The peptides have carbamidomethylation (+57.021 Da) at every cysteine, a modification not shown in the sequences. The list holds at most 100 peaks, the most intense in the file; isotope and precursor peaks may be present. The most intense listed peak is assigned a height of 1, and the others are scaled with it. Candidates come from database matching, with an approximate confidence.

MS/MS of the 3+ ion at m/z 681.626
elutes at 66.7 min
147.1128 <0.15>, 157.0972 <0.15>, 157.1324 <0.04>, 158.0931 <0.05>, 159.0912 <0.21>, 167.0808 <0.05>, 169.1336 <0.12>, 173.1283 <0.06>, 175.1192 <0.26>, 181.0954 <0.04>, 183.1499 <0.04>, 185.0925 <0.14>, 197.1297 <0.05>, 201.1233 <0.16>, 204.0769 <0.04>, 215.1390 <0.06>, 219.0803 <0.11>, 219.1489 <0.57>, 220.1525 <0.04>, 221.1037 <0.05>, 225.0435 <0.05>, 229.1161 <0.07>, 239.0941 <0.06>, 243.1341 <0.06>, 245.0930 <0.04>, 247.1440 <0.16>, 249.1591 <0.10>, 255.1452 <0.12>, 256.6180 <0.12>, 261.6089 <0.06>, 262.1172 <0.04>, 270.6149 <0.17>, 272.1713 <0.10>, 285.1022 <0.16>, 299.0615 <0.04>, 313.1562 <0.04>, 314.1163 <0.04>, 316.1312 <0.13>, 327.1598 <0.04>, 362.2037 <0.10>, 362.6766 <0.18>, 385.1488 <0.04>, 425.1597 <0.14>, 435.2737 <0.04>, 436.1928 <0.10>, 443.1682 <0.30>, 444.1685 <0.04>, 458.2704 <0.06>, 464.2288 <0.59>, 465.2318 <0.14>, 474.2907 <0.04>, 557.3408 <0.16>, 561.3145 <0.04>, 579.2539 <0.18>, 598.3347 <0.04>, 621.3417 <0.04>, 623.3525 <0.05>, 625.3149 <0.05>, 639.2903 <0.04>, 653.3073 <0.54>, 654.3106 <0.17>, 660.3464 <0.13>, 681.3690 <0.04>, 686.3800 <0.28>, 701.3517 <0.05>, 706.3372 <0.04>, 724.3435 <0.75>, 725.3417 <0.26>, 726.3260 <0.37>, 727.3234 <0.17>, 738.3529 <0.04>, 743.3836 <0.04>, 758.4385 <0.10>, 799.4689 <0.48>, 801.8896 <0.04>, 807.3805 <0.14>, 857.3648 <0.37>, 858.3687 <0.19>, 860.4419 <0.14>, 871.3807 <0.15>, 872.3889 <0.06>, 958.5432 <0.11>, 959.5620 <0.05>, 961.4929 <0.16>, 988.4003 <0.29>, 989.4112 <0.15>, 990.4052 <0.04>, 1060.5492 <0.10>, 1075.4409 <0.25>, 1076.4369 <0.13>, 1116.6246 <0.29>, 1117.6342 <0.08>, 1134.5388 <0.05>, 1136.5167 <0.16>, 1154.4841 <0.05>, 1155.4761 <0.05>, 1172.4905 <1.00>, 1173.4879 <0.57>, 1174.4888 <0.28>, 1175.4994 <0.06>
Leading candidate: HM[Oxidation]ASPLAM[Oxidation]PSMMFDSMAR
Confidence in the match: confident
Modified residues: oxidation on M2 and oxidation on M8
Elemental formula: C84H135N23O26S5
Monoisotopic mass: 2041.8552 Da
Bond coverage: 13 of 17
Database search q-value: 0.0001
Organism: Dreissena polymorpha
Precursor neutral mass: 2041.856 Da
Order not fixed by the main ion series: H1-M2, A3-S4, S15-A17
Assignments:
157.0972  int(SP-28)
158.0931  y1-17
167.0808  int(SP-18)
175.1192  y1
185.0925  int(SP)
219.0803  int(M[Oxidation]A)
221.1037  b2-64
261.6089  b5-18^2
270.6149  b5^2
285.1022  b2
316.1312  int(AM[Oxidation]P)
327.1598  b6^2
362.6766  b7^2
425.1597  b4-18
436.1928  b8^2
443.1682  b4
444.1685  b4 isotope
464.2288  y4
465.2318  y4 isotope
579.2539  y5
625.3149  a6
653.3073  b6
654.3106  b6 isotope
660.3464  b7-64
706.3372  b7-18
724.3435  b7
725.3417  b7 isotope
726.3260  y6
727.3234  y6 isotope
807.3805  b8-64
857.3648  y7
858.3687  y7 isotope
871.3807  b8
872.3889  b8 isotope
988.4003  y8
989.4112  y8 isotope
1075.4409  y9
1076.4369  y9 isotope
1154.4841  y10-18
1172.4905  y10
1173.4879  y10 isotope
1174.4888  y10 2nd isotope
1175.4994  y10 3rd isotope

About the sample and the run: Biological source: Dreissena polymorpha. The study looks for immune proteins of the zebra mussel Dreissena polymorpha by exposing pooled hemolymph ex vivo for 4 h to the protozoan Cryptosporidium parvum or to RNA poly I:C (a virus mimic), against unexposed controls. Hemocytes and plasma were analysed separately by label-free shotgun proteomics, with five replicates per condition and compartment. Protease used: trypsin. MS/MS acquired on Q Exactive HF.